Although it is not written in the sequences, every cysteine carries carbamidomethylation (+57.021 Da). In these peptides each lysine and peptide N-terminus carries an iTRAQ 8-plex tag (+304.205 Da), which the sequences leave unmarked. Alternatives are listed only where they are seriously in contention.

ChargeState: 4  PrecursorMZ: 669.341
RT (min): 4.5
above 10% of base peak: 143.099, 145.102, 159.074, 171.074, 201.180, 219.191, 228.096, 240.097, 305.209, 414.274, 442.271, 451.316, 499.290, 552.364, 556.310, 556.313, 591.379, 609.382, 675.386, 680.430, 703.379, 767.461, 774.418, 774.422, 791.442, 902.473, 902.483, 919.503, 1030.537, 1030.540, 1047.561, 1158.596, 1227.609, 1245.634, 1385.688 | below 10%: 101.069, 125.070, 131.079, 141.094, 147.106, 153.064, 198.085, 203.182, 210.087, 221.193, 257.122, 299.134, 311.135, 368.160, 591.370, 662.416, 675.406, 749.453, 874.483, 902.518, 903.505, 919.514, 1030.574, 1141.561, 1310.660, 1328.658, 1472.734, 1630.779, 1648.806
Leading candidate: HGGFAQQQSTGSTGASTSAGTK, 99%
Modified residues: only the fixed ones
Formula: C97[13C]14H180N34[15N]2O40
Theoretical neutral mass: 2673.3568 Da
Source protein: Mitochondrial import receptor subunit TOM20 (Ahy_B10g106081, A0A444X9R9)
Measured neutral mass: 2673.335 Da
Fragment ions: y1 451.316 | y2 552.364 | y3 609.382 | y4 680.430 | y5 767.461 | b1 442.271 | b2 499.290 | b3 556.313 | b4 703.379 | b5 774.422 | b6 902.483 | b7 1030.537 | b8 1158.596 | b9 1245.634 | b14 1648.806 | y3-H2O 591.379 | y4-H2O 662.416 | y5-H2O 749.453 | y12-H2O 1310.660 | b8-NH3 1141.561 | b9-H2O 1227.609 | b10-H2O 1328.658 | b11-H2O 1385.688 | b12-H2O 1472.734 | b14-H2O 1630.779 | a1 414.274 | a4 675.386 | a6 874.483 | int QQ 257.122

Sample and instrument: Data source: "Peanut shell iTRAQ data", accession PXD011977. Sample organism: Arachis hypogaea. Sample details: run type: fraction series; material: shell; extract: high-pH reversed-phase peptide fraction; itraq channels: mixed treatment conditions. The proteins were cleaved with trypsin. Note that the instrument was TripleTOF 5600.